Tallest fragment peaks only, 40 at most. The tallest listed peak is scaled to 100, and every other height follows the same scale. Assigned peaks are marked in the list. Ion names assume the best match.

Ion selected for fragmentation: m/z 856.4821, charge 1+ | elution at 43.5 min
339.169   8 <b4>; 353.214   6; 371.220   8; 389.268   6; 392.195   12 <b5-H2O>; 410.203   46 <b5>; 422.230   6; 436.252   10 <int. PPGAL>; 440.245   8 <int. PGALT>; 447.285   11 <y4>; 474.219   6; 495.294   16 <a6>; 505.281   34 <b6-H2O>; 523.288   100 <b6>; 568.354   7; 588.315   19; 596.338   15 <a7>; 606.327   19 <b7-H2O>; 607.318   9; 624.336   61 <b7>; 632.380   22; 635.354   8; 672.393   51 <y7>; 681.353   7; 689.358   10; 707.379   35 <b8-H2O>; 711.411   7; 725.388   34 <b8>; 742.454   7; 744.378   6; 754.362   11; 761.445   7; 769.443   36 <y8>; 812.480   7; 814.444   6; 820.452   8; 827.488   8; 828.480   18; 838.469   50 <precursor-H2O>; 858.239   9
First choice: SPPGALTTL
How sure: 99%
Alternatives: none
Elemental formula: C38H65N9O13; Theoretical neutral mass: 855.4702 Da; Matched intensity: 73%; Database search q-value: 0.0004; Species: Homo sapiens; Precursor neutral mass: 855.475 Da; Stretches of unproven order: P3-G4

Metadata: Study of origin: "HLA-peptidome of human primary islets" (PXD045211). Biological source: Homo sapiens. Recorded for this sample: material: pancreatic islets; clinical group: non-diabetic donor; treatment: none (untreated); extract: HLA class I-bound peptides (W6/32 immunoprecipitation). Take into account that no protease digestion was applied to these peptides. The experiment used timsTOF SCP as its mass spectrometer.